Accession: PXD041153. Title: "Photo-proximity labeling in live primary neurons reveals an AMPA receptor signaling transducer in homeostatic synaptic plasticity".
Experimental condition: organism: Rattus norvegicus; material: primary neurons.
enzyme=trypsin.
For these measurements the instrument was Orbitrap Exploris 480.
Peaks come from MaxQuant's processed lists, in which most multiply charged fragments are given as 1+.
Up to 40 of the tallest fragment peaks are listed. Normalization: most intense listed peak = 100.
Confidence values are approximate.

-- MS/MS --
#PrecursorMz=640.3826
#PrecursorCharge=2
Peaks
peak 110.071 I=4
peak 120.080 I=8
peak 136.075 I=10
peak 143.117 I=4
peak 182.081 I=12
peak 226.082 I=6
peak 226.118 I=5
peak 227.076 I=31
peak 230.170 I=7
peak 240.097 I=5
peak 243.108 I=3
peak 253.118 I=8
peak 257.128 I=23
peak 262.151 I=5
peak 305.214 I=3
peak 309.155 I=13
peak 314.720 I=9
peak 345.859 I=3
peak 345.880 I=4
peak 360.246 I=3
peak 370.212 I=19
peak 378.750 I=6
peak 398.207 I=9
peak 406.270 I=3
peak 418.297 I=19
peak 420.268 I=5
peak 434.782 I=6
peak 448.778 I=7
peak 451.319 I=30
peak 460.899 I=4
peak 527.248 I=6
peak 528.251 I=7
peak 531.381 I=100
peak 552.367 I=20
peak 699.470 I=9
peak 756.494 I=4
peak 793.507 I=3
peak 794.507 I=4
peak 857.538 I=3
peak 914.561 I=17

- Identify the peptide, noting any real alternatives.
  * (tmtpro)-LIPAGTGLAY	secure

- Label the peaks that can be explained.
  136.075  Imm-Y
182.081  y1
226.118  int PAG
253.118  y2
305.214  intact tag
418.297  b1
531.381  b2
699.470  b4
756.494  b5
857.538  b6
914.561  b7

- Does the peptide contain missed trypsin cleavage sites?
  No missed cleavages.